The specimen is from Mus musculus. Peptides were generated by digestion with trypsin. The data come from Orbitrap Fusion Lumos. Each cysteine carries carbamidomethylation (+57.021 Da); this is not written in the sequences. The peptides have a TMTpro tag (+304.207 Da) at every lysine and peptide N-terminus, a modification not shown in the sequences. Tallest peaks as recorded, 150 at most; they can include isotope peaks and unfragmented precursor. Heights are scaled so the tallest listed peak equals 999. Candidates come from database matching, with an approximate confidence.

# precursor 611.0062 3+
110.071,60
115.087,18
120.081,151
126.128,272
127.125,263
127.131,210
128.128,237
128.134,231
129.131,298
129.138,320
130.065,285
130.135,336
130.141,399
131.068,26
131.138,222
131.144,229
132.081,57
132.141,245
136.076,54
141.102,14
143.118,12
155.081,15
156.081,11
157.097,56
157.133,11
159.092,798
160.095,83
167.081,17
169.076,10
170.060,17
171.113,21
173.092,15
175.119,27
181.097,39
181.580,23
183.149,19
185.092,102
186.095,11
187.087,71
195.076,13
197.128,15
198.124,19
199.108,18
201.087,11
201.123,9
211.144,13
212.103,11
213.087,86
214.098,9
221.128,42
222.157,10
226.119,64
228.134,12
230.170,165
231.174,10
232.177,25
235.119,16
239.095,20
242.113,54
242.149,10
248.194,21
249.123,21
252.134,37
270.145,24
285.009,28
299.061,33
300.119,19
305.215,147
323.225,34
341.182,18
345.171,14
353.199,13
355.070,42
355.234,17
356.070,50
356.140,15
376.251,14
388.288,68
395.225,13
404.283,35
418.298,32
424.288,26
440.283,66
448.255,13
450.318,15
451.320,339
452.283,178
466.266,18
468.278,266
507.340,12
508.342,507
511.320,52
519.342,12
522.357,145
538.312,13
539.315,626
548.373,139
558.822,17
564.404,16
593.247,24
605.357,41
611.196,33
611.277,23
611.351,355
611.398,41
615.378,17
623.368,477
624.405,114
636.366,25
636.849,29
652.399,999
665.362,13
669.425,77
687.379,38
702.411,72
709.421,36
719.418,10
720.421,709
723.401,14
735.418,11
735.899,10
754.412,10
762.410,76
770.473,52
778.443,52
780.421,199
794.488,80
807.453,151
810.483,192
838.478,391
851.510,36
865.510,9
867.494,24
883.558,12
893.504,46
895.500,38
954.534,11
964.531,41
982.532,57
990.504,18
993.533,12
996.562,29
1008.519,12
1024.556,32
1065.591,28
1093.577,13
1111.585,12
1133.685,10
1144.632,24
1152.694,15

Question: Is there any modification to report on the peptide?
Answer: Negative.

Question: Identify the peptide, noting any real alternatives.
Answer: {"YALWWSPDGK": "99%"}

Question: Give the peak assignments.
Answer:
- reporter, 126.128
- reporter, 127.125
- reporter, 127.131
- reporter, 128.128
- reporter, 128.134
- reporter, 129.131
- reporter, 129.138
- reporter, 130.135
- reporter, 130.141
- reporter, 131.138
- reporter, 131.144
- reporter, 132.141
- Y immonium, 136.076
- internal SP-CO, 157.097
- W immonium, 159.092
- W immonium 13C, 160.095
- internal SP-H2O, 167.081
- internal SP, 185.092
- internal SP 13C, 186.095
- internal PD, 213.087
- internal SPD, 300.119
- cleaved tag, 305.215
- y5-H2O 2+, 395.225
- a1, 440.283
- y1, 451.320
- b1, 468.278
- y2, 508.342
- a2, 511.320
- b2, 539.315
- y3-H2O, 605.357
- y3, 623.368
- a3, 624.405
- b3, 652.399
- y4-H2O, 702.411
- y4, 720.421
- y5, 807.453
- a4, 810.483
- b4, 838.478
- y6, 993.533
- a5, 996.562
- b5, 1024.556
- b6-H2O, 1093.577
- b6, 1111.585

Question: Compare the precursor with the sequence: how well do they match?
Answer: The mass error is +0.3 ppm, as the calculated m/z is 611.0060.

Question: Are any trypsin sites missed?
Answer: Count: 0.

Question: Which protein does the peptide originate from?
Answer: Prolyl endopeptidase FAP (Fap, P97321), residues 210 to 219.

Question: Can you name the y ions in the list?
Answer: y1, y2, y3, y4, y5 and y6.